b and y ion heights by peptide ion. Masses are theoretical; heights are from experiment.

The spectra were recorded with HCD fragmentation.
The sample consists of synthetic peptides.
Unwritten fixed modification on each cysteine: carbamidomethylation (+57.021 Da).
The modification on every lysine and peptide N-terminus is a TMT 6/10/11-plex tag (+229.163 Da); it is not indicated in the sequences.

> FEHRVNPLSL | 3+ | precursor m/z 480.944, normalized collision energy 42
<110.071, 19> Imm-H|<132.102, 18> y1|<219.134, 14> y2
<322.174, 2> b3(2+)|<377.239, 5> b1|<400.224, 21> b4(2+)
<449.758, 7> b5(2+)|<506.281, 18> b2|<506.780, 100> b6(2+)
<555.306, 12> b7(2+)|<611.848, 2> b8(2+)|<643.340, 5> b3

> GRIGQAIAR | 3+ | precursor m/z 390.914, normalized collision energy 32
<175.119, 100> y1|<222.150, 25> b2(2+)|<246.156, 29> y2
<287.192, 6> b1|<307.203, 7> b4(2+)|<359.240, 35> y3
<371.232, 24> b5(2+)|<406.751, 69> b6(2+)|<430.277, 66> y4
<463.293, 63> b7(2+)|<498.811, 36> b8(2+)|<558.336, 25> y5
<613.398, 15> b4|<615.357, 51> y6|<728.441, 23> y7
<741.457, 4> b5|<812.494, 14> b6|<925.578, 5> b7

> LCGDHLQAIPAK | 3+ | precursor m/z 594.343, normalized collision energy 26
<272.686, 7> y3(2+)|<329.228, 1> y4(2+)|<376.276, 5> y1
<406.700, 16> b5(2+)|<447.313, 3> y2|<463.242, 10> b6(2+)
<527.271, 37> b7(2+)|<544.366, 100> y3|<562.790, 84> b8(2+)
<619.332, 30> b9(2+)|<657.450, 8> y4|<675.333, 4> b4
<728.487, 8> y5|<812.392, 7> b5|<856.545, 5> y6
<925.476, 4> b6|<1237.656, 2> b9

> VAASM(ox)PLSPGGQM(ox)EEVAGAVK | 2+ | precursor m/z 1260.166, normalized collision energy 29
<329.239, 28> b1|<376.276, 67> y1|<400.276, 28> b2
<471.313, 39> b3|<475.344, 28> y2|<546.381, 11> y3
<558.345, 44> b4|<603.403, 39> y4|<674.440, 44> y5
<705.380, 83> b5|<759.395, 17> y13(2+)|<773.508, 17> y6
<802.911, 6> y14(2+)|<902.551, 11> y7|<907.980, 28> y16(2+)
<915.517, 44> b7|<1002.549, 100> b8|<1031.593, 11> y8
<1178.629, 6> y9|<1213.645, 6> b11|<1341.703, 6> b12
<1363.709, 6> y11|<1420.730, 6> y12|<1517.783, 89> y13
<1604.815, 33> y14|<1717.899, 6> y15|<1814.952, 33> y16
<1845.892, 6> b16|<1916.930, 6> b17

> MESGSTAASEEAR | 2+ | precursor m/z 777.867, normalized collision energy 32
<175.119, 50> y1|<246.156, 100> y2|<361.211, 50> b1
<375.199, 33> y3|<490.253, 50> b2|<822.386, 17> b6
<893.424, 33> b7|<964.461, 33> b8|<978.449, 17> y10
<1051.493, 17> b9|<1065.481, 50> y11|<1180.535, 33> b10
<1194.523, 50> y12|<1309.578, 50> b11|<1380.615, 33> b12

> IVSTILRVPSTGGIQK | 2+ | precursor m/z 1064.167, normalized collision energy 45
<343.254, 100> b1|<376.276, 63> y1|<442.323, 56> b2
<504.334, 21> y2|<529.355, 44> b3|<630.402, 63> b4
<674.440, 4> y4|<731.461, 10> y5|<743.486, 54> b5
<856.570, 36> b6|<919.541, 4> y7|<1012.672, 20> b7
<1016.594, 28> y8|<1115.662, 6> y9

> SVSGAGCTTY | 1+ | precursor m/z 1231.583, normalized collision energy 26
<317.202, 15> b1|<416.271, 44> b2|<503.303, 39> b3
<560.324, 25> b4|<631.361, 66> b5|<688.383, 34> b6
<729.287, 7> y7|<816.319, 18> y8|<848.413, 64> b7
<915.388, 11> y9|<949.461, 69> b8|<1050.509, 100> b9